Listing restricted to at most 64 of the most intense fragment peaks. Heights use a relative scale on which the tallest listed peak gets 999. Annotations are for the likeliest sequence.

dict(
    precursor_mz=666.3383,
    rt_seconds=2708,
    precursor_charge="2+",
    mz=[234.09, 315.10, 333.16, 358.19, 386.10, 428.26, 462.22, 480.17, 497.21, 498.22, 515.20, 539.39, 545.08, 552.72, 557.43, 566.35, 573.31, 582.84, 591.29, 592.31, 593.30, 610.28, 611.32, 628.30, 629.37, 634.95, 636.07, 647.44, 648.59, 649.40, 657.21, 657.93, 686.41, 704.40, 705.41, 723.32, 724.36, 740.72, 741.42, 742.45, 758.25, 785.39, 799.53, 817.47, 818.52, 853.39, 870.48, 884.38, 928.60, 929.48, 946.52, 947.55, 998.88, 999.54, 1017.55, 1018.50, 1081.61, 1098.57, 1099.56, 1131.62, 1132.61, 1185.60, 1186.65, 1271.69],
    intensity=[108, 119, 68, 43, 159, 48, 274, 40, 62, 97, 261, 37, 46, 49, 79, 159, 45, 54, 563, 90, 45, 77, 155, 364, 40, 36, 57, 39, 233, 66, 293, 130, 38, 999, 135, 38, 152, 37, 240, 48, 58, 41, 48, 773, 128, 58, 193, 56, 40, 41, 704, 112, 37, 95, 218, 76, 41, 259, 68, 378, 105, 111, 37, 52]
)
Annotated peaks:
234.09	y2
333.16	y3
462.22	y4
591.29	y5
704.40	y6
817.47	y7
946.52	y8
1017.55	y9
1131.62	y10
566.35	y10(2+)
315.10	b3
386.10	b4
515.20	b5
628.30	b6
741.42	b7
870.48	b8
1098.57	b10
1185.60	b11
573.31	y5-H2O
686.41	y6-H2O
799.53	y7-H2O
928.60	y8-H2O
929.48	y8-NH3
497.21	b5-H2O
498.22	b5-NH3
610.28	b6-H2O
611.32	b6-NH3
723.32	b7-H2O
724.36	b7-NH3
853.39	b8-NH3
1081.61	b10-NH3
358.19	a4
999.54	b9 or y9-H2O
657.21	parent-H2O(2+)
592.31	y5 iso1
629.37	b6 iso1
705.41	y6 iso1
742.45	b7 iso1
818.52	y7 iso1
947.55	y8 iso1
1018.50	y9 iso1
1099.56	b10 iso1
1132.61	y10 iso1
1186.65	b11 iso1
Possible peptides:
#1 AENAEILEEVSK [0.99]
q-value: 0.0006
Protein: Histidine biosynthesis bifunctional protein HisIE (hisI, A0A1M5ZGB8)
Protein's organism: Butyrivibrio fibrisolvens
Observed mass: 1330.662 Da
Stretches of unproven order: A1-E2

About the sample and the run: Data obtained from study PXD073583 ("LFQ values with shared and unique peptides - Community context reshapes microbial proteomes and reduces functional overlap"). The sample: medium: YCFA medium. The peptides result from digestion with trypsin. How were the ions fragmented? By CID. Fragment m/z values are accurate only to about 0.5.